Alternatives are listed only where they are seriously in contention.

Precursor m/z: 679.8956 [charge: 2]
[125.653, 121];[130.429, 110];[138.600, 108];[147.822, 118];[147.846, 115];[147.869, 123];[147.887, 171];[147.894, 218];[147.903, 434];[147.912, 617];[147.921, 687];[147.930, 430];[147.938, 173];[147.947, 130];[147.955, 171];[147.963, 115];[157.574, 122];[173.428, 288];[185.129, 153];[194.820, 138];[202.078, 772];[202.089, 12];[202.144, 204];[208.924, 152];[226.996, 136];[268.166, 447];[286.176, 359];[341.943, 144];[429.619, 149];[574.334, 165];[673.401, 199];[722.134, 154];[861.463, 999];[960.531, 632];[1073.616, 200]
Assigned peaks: y5 574.334, y6 +V 673.401, y8 +GM 861.463, y9 +V 960.531, y10 +L 1073.616, b2 +LA 185.129, b3 +T 286.176, b3-H2O 268.166
Shortlist:
- LATLVGMVQALSR: 99%
Mass error: +1.1 ppm
Matched intensity: 34%
Cleavages seen: 6 of 12
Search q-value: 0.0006
Stretches of unproven order: L1-A2, G6-M7, Q9-R13

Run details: Proteins were subjected to digestion with trypsin. The instrument was Orbitrap Fusion, and the fragmentation method was HCD.